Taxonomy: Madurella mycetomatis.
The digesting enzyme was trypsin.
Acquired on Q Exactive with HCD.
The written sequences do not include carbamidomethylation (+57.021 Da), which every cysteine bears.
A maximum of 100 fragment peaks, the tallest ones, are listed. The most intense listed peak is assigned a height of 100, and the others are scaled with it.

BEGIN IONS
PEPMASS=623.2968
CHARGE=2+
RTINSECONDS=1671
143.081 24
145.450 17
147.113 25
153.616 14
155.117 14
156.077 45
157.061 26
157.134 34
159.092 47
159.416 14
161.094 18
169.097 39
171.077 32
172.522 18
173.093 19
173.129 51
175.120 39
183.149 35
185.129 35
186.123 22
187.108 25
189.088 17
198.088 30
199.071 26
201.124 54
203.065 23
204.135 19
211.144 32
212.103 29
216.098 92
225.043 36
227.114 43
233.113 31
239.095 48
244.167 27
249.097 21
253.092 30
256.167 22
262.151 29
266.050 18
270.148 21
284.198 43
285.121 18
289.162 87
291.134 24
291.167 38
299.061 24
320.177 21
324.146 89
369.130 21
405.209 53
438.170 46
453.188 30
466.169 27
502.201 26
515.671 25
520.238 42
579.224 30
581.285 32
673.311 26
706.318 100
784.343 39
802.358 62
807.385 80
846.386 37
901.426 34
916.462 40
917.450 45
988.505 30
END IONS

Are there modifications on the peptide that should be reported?
Negative.

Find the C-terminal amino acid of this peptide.
Lysine [K].

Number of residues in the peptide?
Length: 11 residues.

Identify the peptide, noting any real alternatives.
TNNPIWDNGSK
P(correct): 98%

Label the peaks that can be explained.
706.318,y_6
216.098,b_2
405.209,y_4
159.092,immonium W
520.238,y_5
916.462,y_8
291.167,y_3
198.088,b_2-H2O
199.071,b_2-NH3
147.113,y_1